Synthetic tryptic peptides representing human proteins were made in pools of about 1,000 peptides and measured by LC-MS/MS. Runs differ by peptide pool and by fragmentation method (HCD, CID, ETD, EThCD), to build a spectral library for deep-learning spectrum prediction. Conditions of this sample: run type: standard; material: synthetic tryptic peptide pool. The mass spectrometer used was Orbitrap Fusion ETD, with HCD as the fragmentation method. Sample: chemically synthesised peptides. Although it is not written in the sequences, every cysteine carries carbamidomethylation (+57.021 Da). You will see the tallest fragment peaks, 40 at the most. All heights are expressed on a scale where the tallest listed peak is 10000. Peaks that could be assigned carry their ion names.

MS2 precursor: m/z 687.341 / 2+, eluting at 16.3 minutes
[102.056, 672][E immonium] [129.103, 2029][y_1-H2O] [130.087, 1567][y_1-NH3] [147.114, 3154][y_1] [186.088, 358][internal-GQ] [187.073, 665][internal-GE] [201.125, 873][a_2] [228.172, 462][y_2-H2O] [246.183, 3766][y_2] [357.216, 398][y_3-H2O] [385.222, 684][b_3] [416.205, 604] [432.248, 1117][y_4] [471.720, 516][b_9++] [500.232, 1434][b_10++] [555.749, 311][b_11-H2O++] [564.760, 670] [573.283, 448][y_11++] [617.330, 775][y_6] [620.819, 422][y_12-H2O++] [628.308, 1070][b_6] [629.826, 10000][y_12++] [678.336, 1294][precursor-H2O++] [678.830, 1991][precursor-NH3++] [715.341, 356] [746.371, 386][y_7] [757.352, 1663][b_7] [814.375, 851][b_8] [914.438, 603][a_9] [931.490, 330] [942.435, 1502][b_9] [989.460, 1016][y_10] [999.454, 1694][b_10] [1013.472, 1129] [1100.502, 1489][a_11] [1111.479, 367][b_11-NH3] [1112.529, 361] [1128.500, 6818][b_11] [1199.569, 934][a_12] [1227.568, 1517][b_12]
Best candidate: DLRGGEEGQGEVK
Confidence: firm
Modified residues: none | Monoisotopic mass: 1372.6583 Da | Intensity explained: 94% | Bond coverage: 10 of 12 | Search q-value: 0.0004 | Neutral mass: 1372.667 Da